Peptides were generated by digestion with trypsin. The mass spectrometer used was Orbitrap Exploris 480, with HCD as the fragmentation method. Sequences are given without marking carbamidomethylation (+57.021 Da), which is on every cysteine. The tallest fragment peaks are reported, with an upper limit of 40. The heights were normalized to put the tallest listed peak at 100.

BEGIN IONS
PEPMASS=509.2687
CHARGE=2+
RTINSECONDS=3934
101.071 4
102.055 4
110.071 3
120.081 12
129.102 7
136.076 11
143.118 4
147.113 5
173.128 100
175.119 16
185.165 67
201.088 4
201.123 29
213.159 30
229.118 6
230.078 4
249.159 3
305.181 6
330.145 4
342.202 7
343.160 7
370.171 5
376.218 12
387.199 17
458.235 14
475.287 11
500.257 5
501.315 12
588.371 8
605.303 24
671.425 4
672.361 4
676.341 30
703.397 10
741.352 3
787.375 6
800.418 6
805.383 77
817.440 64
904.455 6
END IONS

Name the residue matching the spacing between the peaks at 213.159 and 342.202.
The peaks are 129.043 apart, matching glutamate (E) with residue mass 129.043.

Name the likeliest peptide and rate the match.
* LVEAFAPDR (probable, 90%)

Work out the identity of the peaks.
y7: 805.383
a2: 185.165
b2: 213.159
y6: 676.341
y5: 605.303
y3: 387.199
y1: 175.119
y4: 458.235
immonium F: 120.081
b3: 342.202
y8: 904.455
y7-H2O: 787.375
internal VE: 229.118
y3-NH3: 370.171
immonium E: 102.055
internal EA: 201.088
Probably mixed in: SINDLVASAK, 2+, precursor 509.28. Ions: y1 147.113, b2 201.123, y3 305.181, y4 376.218, y5 475.287, y6 588.371, y7 703.397, b8 800.418, y8 817.440